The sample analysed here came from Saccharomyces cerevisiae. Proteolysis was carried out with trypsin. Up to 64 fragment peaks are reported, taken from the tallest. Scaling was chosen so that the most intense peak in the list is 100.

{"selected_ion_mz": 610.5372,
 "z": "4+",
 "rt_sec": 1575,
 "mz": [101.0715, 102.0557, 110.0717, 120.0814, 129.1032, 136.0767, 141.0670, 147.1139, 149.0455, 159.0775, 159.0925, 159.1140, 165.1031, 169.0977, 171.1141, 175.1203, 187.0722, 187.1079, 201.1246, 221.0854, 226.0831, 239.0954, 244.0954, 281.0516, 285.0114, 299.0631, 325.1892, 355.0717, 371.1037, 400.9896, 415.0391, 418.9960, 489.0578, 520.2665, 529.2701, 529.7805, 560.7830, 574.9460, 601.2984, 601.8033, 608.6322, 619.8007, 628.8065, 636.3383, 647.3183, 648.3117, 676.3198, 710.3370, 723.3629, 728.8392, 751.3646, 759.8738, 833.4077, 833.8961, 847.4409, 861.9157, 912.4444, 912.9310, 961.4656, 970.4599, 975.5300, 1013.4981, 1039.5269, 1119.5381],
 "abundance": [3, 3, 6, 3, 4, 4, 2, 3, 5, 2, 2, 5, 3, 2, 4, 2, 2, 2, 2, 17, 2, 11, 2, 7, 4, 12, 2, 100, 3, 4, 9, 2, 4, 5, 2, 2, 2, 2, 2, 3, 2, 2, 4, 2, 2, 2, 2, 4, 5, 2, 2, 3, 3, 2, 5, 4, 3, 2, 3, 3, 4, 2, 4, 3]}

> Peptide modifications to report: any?
No.

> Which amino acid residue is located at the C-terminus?
R (arginine).

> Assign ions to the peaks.
y1 +R 175.1203, y6 636.3383, y7 +S 723.3629, y9 +TH 961.4656, y11 +SA 1119.5381, y12++ +H 628.8065, y13++ +Y 710.3370, y14++ +V 759.8738, y15++ +F 833.4077, y16++ +G 861.9157, y16+++ 574.9460, y17++ +T 912.4444, y17+++ 608.6322, b2 +LG 171.1141, y12-H2O++ 619.8007, y14-NH3++ 751.3646, immonium E 102.0557, immonium H 110.0717, immonium F 120.0814, immonium Y 136.0767

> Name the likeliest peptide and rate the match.
LGENSDTGFVYHSATHSSSSLSR
Reliability: 99%

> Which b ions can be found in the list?
b2.